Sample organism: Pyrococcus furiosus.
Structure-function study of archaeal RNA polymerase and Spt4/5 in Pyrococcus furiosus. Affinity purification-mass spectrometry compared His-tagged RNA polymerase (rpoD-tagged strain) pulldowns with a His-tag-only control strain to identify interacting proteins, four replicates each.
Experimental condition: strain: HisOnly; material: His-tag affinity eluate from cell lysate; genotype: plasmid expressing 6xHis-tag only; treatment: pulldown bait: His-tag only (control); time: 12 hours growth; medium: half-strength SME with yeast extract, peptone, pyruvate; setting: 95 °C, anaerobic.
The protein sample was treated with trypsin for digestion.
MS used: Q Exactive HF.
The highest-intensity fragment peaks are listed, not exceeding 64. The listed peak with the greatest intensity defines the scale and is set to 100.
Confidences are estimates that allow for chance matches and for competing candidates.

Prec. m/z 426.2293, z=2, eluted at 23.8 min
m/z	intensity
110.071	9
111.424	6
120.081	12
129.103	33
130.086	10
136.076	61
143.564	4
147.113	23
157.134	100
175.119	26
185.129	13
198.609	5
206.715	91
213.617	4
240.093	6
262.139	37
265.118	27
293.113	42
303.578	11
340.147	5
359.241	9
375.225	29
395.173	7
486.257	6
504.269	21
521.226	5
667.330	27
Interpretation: ALYEIDK
Confidence in the match: almost certain, 99%
Lower-ranked matches: none
Cleavages seen: 5 of 6 | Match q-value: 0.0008 | Protein: Uncharacterized protein (PFDSM3638_02810, A0A5C0XNQ3) | Organism: Pyrococcus furiosus | Neutral mass: 850.444 Da
What each peak is:
129.103  y1-H2O
130.086  y1-NH3
136.076  imm. Y
147.113  y1
157.134  a2
185.129  b2
262.139  y2
265.118  internal-YE-CO
293.113  internal-YE
375.225  y3
486.257  y4-H2O
504.269  y4
521.226  internal-YEID
667.330  y5